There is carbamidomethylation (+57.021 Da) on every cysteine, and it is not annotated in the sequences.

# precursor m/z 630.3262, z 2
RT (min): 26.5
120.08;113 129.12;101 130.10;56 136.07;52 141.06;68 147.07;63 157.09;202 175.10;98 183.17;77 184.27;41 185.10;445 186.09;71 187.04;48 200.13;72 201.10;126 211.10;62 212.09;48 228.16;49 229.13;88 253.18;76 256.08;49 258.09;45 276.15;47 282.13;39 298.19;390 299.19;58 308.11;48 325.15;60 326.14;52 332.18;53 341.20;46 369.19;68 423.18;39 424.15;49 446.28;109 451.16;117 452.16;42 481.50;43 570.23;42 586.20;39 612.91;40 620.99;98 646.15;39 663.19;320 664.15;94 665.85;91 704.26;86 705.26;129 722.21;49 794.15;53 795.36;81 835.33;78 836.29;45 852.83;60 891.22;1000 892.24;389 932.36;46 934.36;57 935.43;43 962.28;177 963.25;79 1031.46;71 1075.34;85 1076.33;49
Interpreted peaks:
120.08	imm. F
157.09	a2 or y1-H2O
175.10	y1
185.10	b2
298.19	b3
332.18	y5 2+
341.20	a4
369.19	b4
446.28	y7 2+
451.16	y3
452.16	y3 isotope
620.99	p-H2O 2+
646.15	y5-NH3
663.19	y5
664.15	y5 isotope
794.15	y6
891.22	y7
892.24	y7 isotope
962.28	y8
963.25	y8 isotope
1075.34	y9
1076.33	y9 isotope
Sequences that fit:
* ALLAPMPDFER (99%)
Formula: C57H90N14O16S
Monoisotopic mass: 1258.6380 Da
Mass error: -0.1 ppm
Share of listed intensity explained: 61%
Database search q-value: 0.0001
Order taken from the database: A1-L2, P7-D8, F9-E10

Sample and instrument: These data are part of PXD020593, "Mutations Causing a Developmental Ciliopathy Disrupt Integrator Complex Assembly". The study's record names Drosophila melanogaster and Homo sapiens. Peptides were generated by digestion with trypsin. MS used: Orbitrap Fusion. Fragment m/z values are accurate only to about 0.5.